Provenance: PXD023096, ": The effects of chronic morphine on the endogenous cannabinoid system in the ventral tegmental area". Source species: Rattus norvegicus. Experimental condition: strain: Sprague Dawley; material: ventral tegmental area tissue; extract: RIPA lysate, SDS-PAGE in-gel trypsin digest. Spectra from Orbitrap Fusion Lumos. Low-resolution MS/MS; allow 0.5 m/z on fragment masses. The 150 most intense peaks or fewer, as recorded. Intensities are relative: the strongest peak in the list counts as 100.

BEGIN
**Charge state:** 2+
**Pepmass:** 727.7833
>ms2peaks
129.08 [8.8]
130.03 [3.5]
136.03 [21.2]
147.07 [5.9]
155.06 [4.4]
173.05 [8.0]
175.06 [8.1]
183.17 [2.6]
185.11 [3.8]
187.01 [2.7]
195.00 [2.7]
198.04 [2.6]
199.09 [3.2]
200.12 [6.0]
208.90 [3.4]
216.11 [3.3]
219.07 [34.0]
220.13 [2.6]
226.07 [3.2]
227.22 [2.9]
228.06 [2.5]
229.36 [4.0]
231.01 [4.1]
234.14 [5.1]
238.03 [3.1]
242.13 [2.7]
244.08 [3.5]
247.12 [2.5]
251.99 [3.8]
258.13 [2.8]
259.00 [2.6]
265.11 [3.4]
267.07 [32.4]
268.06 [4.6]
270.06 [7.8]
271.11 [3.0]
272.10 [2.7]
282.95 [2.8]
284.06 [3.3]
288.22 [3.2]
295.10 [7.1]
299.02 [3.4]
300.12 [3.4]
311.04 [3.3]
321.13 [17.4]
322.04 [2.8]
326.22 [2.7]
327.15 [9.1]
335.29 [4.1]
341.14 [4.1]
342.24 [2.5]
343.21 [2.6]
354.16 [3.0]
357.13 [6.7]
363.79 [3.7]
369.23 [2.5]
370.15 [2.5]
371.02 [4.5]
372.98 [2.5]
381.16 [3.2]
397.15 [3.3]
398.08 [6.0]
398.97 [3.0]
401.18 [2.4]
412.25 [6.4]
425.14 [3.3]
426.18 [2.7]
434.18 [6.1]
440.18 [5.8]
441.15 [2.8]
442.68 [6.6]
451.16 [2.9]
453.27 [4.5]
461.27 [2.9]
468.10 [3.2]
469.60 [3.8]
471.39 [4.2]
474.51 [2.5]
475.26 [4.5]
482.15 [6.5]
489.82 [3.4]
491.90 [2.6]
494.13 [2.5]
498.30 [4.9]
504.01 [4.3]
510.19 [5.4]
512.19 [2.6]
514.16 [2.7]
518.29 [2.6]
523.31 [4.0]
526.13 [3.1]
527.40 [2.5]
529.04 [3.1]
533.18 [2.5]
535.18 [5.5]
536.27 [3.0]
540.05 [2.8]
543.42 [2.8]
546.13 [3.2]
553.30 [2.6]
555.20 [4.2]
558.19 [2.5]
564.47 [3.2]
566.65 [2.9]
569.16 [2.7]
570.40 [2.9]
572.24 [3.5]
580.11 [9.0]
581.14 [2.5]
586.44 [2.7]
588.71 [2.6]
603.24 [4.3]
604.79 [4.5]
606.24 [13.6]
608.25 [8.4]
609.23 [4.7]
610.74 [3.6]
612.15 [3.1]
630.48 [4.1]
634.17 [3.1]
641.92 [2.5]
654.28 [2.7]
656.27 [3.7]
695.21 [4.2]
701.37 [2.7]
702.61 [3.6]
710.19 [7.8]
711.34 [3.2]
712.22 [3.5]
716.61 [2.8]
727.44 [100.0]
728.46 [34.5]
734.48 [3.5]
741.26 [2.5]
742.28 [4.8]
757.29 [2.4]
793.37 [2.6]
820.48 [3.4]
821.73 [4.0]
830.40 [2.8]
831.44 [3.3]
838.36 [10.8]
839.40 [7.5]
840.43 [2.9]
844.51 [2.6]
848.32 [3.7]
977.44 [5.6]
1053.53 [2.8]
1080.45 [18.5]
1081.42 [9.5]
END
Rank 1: Y[Phospho]MCENQATISSK, high
Precursor error: -6.7 ppm | Cleavages seen: 10 of 11 | Taxon: Rattus norvegicus | Order not shown by the fragments: Y1-M2
Fragment ions:
y1	147.07
y2	234.14
y3	321.13
y4	434.18
y5	535.18
y6	606.24
y7	734.48
y8	848.32
y9	977.44
y10	1080.45
y1-H2O	129.08
y5-NH3	518.29
y10 13C	1081.42